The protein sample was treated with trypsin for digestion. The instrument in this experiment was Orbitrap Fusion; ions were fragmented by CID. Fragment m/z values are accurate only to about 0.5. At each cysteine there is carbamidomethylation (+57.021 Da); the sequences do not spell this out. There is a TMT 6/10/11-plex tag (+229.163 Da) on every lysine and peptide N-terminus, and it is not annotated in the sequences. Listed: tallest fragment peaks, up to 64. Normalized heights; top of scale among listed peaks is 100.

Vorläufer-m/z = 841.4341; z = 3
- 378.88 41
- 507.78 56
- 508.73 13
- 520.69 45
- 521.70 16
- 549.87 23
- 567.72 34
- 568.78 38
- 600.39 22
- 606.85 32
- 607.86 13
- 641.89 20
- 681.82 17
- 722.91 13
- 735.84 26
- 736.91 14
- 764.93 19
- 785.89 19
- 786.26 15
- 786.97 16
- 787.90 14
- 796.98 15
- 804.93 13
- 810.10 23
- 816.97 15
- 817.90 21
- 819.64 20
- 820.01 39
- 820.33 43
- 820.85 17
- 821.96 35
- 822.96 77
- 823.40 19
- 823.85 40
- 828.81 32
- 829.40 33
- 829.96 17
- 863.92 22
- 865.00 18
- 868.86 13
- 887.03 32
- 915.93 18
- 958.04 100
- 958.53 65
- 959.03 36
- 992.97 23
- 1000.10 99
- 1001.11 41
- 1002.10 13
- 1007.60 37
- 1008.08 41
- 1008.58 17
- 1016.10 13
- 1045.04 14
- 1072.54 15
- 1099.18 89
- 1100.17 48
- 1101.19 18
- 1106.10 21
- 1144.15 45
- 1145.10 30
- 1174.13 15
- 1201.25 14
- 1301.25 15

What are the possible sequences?
TLDNLTIVTTDLEQEVEGM(+15.99)R [high, 99%]

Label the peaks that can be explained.
y_3 378.88, y_4 507.78, y_4 iso1 508.73, y_5 606.85, y_5 iso1 607.86, y_6 735.84, y_6 iso1 736.91, b_5 786.26, y_7 863.92, y_15^2+ 868.86, b_6 887.03, b_15^2+ 958.04, y_8 992.97, b_7 1000.10, b_7 iso1 1001.11, b_16^2+ 1008.08, b_17^2+ 1072.54, b_8 1099.18, b_8 iso1 1100.17, y_9 1106.10, b_19^2+ 1174.13, b_10 1301.25

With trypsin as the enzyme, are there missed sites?
Missed sites: 0.